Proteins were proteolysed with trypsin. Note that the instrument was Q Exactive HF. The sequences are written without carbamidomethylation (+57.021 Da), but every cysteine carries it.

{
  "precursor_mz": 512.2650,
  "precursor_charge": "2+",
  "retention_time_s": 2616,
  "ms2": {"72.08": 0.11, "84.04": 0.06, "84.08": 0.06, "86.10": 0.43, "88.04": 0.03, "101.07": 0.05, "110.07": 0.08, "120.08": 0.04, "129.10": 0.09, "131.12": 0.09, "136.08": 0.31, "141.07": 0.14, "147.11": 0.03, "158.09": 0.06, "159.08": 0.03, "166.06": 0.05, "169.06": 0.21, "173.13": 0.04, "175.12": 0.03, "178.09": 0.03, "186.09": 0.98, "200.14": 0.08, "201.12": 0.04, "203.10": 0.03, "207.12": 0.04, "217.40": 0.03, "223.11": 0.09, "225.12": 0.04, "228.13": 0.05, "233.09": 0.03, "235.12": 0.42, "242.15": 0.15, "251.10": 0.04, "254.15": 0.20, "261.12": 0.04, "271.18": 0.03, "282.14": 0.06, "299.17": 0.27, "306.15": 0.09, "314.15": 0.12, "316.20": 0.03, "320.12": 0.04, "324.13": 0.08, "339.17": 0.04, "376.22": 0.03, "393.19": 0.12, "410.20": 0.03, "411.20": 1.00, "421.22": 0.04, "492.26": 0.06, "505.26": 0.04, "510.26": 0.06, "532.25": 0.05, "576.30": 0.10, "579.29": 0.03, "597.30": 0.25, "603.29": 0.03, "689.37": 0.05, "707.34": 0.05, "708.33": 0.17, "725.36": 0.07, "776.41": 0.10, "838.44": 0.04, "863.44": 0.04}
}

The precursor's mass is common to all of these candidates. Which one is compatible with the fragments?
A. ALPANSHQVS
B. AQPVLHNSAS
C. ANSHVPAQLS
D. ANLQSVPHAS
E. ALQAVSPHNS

Option D.

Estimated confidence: 99%
Peak identities:
  411.20 y4
  186.09 b2
  86.10 immonium L/I
  235.12 int(PH)
  299.17 b3
  597.30 y6
  169.06 b2-NH3
  708.33 y7-NH3
  242.15 int(LQ)
  393.19 y4-H2O
  314.15 y3
  72.08 immonium V
  306.15 int(PHA)
  200.14 int(NL-CO)
  110.07 immonium H
  725.36 y7
  282.14 b3-NH3
  510.26 y5
  158.09 a2
  492.26 y5-H2O
  84.04 immonium Q-NH3
  707.34 y7-H2O
  228.13 int(NL)
  101.07 immonium Q
  838.44 y8
  207.12 int(PH-CO)
  421.22 int(SVPH)
  271.18 a3
  410.20 b4-NH3
  88.04 y1-H2O
  579.29 y6-H2O
  159.08 y2-H2O